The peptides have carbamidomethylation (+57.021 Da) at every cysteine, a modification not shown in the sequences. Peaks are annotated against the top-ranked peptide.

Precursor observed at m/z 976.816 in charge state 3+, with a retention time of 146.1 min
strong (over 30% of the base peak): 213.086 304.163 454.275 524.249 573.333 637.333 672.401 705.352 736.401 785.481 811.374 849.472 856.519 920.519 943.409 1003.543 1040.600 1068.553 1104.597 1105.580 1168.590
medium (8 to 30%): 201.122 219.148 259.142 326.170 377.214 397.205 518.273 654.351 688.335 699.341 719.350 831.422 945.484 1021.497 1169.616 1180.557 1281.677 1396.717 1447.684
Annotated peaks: 213.09 (int(PD)), 259.14 (y2-17), 304.16 (b3), 326.17 (int(PDI)), 377.21 (y3), 397.21 (int(PDIA)), 524.25 (y4), 573.33 (y5-64), 637.33 (y5), 672.40 (y6-64), 688.34 (b7-17), 705.35 (b7), 736.40 (y6), 785.48 (y7-64), 849.47 (y7), 856.52 (y8-64), 920.52 (y8), 1104.60 (y10-64), 1168.59 (y10), 1281.68 (y11), 1396.72 (y12)
Likeliest peptide: GVFVSNTPDIASDSAADLTM(ox)ALVLM(ox)TTR
Assignment confidence: probable, 90%
Modified residues: oxidation on M20 and oxidation on M25
Formula: C124H206N32O45S2
Theoretical neutral mass: 2927.4256 Da
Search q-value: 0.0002
Taxon: Mytilus edulis

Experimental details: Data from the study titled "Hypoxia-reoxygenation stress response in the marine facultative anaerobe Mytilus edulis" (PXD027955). Organism(s): Mytilus edulis. For digestion, trypsin was used. Analysis was carried out on Q Exactive.